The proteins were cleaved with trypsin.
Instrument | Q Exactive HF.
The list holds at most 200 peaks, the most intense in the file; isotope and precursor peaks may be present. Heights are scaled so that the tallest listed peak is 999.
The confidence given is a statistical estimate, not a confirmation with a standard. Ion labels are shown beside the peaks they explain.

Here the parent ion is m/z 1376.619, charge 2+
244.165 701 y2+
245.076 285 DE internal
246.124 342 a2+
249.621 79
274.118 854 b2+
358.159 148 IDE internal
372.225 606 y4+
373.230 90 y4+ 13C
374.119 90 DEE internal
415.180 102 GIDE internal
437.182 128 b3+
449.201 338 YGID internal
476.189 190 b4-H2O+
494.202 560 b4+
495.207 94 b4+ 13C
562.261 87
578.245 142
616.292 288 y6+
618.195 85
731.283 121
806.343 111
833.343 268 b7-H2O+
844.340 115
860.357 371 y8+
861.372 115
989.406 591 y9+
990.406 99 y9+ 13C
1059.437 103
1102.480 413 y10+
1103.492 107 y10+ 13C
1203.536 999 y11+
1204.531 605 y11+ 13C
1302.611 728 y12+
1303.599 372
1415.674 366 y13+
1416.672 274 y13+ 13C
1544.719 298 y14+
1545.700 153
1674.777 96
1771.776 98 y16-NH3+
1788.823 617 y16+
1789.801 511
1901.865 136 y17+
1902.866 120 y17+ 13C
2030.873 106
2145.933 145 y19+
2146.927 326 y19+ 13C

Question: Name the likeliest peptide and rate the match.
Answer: SWYGIDEIDEEIVTLEEDEDGAPK
Probability: 99%

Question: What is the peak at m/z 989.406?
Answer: That peak, m/z 989.406, is y9+: the last 9 residues (EEDEDGAPK), charge 1+.

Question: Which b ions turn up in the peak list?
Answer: b2, b3 and b4.

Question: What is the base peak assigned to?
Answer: That's y11+ at m/z 1203.536, in other words the last 11 residues (TLEEDEDGAPK), charge 1+.